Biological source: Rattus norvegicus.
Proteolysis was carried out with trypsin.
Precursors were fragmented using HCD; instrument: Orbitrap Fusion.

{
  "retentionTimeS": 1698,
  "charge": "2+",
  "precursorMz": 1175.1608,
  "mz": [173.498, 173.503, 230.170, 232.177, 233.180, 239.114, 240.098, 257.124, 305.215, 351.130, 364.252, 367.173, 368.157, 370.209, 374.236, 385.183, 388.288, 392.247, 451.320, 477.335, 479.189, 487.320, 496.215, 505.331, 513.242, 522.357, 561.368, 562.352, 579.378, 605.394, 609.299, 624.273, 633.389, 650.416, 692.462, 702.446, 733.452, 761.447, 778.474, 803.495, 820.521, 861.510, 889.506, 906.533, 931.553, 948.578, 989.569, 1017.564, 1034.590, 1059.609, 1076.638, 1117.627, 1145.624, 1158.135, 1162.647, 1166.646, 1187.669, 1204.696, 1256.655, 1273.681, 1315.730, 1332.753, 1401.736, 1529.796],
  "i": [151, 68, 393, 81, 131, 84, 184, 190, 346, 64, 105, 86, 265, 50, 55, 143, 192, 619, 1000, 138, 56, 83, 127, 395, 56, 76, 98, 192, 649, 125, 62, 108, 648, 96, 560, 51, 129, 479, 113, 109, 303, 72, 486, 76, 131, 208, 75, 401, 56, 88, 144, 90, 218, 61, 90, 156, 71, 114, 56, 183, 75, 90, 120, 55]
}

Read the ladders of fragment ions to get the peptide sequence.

For precursor m/z 1175.1608 and charge 2+: neutral mass 2348.307 Da.

Starting from water plus a proton (19.018), the y series reads from the C-terminus:
y1 451.320: +432.302 = K(+304.21)
y2 579.378: +128.058 = Q
y3 692.462: +113.084 = L/I
y4 820.521: +128.059 = Q
y5 948.578: +128.057 = Q
y6 1076.638: +128.060 = Q
y7 1204.696: +128.058 = Q
y8 1332.753: +128.057 = Q
Last y ion to whole peptide (MH+): 1016.56 = unidentified residues

b series, read from the N-terminus, beginning at a proton (1.007):
b1 392.247: +391.240 = S with the terminal +304.21
b2 505.331: +113.084 = L/I
b3 633.389: +128.058 = Q
b4 761.447: +128.058 = Q
b5 889.506: +128.059 = Q
b6 1017.564: +128.058 = Q
b7 1145.624: +128.060 = Q
b8 1273.681: +128.057 = Q
b9 1401.736: +128.055 = Q
b10 1529.796: +128.060 = Q

The assignment is [+304.2071]-SLQQQQQQQQQLQK[+304.2071], and calculation gives its mass as 2348.306 Da. The masses do not tell L from I, so that choice is not read from the ladders.

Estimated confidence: 0.99
Peak identities:
ion	m/z
y1	451.320
y2	579.378
y3	692.462
y4	820.521
y5	948.578
y6	1076.638
y7	1204.696
y8	1332.753
b1	392.247
b2	505.331
b3	633.389
b4	761.447
b5	889.506
b6	1017.564
b7	1145.624
b8	1273.681
b9	1401.736
b10	1529.796
y2-18	561.368
y2-17	562.352
y4-17	803.495
y5-17	931.553
y6-17	1059.609
y7-17	1187.669
y8-17	1315.730
b2-18	487.320
b8-17	1256.655
a1	364.252
a2	477.335
a3	605.394
a4	733.452
a5	861.510
a6	989.569
a7	1117.627
precursor-17^2	1166.646
int QQ	257.124
int LQQ	370.209
int QQQ	385.183
int QQQQ	513.242
intact tag	305.215